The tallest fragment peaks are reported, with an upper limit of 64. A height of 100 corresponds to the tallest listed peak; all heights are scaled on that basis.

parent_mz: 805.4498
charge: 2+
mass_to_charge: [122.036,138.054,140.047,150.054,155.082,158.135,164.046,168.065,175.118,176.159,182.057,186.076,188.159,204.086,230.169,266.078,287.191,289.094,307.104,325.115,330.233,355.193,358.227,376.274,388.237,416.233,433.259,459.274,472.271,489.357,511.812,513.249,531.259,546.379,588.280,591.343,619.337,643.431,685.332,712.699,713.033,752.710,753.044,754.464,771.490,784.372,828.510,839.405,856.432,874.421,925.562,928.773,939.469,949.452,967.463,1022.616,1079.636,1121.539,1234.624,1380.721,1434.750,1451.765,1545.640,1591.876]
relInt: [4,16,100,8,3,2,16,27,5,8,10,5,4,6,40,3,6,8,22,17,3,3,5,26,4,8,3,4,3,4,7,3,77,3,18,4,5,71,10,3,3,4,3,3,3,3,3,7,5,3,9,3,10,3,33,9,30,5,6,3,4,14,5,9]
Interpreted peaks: 376.27 (y1) | 489.36 (y2) | 546.38 (y3) | 643.43 (y4) | 771.49 (y5) | 828.51 (y6) | 925.56 (y7) | 1022.62 (y8) | 511.81 (y8++) | 1079.64 (y9) | 287.19 (b1) | 416.23 (b2) | 531.26 (b3) | 588.28 (b4) | 685.33 (b5) | 839.41 (b7) | 967.46 (b8) | 1121.54 (b10) | 1234.62 (b11) | 754.46 (y5-NH3) | 513.25 (b3-H2O) | 949.45 (b8-H2O) | 388.24 (a2) | 939.47 (a8) | 155.08 (int GP) | 230.17 (whole tag)
Proposed sequence: [TMT6plex]-GEDGPPGQPGIK[TMT6plex] 99%
Modified residues: a TMT 6/10/11-plex tag on the N-terminus and a TMT 6/10/11-plex tag on K12; Molecular formula: C65[13C]8H118N16[15N]2O22; Monoisotopic mass: 1608.8877 Da; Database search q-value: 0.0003; Protein match: Uncharacterized protein (NEMVEDRAFT_v1g205488, A7S1U6); Protein positions: 516-527; Species: Nematostella vectensis

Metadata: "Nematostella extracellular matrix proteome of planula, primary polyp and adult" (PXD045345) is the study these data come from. Organism(s): Nematostella vectensis. Conditions of this sample: material: decellularized mesoglea (extracellular matrix). The peptides result from digestion with trypsin. Measurements were performed with Q Exactive as the instrument.